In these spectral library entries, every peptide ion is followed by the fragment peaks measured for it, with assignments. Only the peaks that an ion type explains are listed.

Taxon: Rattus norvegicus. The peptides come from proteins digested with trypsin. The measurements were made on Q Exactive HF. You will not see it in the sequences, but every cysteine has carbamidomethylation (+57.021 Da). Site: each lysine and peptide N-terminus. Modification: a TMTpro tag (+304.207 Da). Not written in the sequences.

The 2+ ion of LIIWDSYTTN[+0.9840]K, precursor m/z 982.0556
136.076 120 immonium Y
305.215 361 intact tag
390.304 240 a1+
418.299 999 b1+
451.320 804 y1+
503.387 85 a2+
531.383 986 b2+
566.347 442 y2+
644.467 682 b3+
667.395 269 y3+
768.443 266 y4+
802.552 90 a4+
830.546 169 b4+
931.506 144 y5+
945.573 451 b5+
973.049 85 prec-H2O++
1018.538 397 y6+
1032.605 164 b6+
1133.566 245 y7+
1167.673 65 a7+
1177.652 121 b7-H2O+
1195.671 119 b7+
1296.715 97 b8+
1319.644 394 y8+
1432.729 209 y9+
1512.792 202 b10+
1545.811 137 y10+
ID confidence: 0.99